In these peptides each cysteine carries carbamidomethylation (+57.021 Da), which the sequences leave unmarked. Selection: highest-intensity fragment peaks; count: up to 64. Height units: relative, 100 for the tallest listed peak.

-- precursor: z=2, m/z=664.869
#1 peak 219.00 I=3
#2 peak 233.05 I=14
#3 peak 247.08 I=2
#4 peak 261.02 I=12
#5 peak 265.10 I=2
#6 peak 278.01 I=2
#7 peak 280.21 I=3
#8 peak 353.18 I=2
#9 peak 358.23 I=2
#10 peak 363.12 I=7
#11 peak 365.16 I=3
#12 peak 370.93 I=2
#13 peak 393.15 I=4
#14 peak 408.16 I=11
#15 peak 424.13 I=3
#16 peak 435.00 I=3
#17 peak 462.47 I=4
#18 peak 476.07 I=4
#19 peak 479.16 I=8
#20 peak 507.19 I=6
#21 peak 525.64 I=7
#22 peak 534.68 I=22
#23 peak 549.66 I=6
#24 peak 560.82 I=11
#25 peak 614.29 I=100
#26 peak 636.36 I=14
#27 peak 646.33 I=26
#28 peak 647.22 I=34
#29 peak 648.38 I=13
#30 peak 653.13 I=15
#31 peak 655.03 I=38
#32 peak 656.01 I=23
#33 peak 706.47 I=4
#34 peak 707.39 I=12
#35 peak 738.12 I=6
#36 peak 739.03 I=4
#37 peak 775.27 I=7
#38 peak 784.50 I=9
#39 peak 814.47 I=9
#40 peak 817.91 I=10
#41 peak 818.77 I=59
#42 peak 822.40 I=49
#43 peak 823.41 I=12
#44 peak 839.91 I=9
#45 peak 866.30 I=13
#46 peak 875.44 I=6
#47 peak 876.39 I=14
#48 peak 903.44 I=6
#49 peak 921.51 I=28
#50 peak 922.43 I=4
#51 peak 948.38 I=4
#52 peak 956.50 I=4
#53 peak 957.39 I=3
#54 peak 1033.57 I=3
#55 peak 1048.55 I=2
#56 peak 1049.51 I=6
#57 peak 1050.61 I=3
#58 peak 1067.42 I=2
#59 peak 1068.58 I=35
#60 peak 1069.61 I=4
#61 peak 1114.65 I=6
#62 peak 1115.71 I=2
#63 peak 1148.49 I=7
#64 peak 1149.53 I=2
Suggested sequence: FLFVDADQIVR(+6) - very high
Elemental formula: C56[13C]6H95N15O17
Theoretical neutral mass: 1327.7232 Da
Share of listed intensity explained: 34%
Source protein: UDP-glucose:glycoprotein glucosyltransferase 1 (UGGT1, Q9NYU2)
Residues: 1354-1364
Precursor neutral mass: 1327.723 Da
Residues whose order the peaks leave open: F1-L2, D7-Q8
Peak identities:
233.05	a2
261.02	b2
280.21	y2
393.15	y3
408.16	b3
507.19	b4
534.68	y9^2
636.36	y5
707.39	y6
822.40	y7
823.41	y7 M+1
903.44	y8-H2O
921.51	y8
922.43	y8 M+1
1049.51	b9
1068.58	y9
1069.61	y9 M+1
1148.49	b10
1149.53	b10 M+1

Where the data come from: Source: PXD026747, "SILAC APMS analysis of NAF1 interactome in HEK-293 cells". Species: Homo sapiens. The sample was digested using trypsin. Run on LTQ Orbitrap Elite. Fragments were measured at unit resolution, so match them within 0.5 m/z.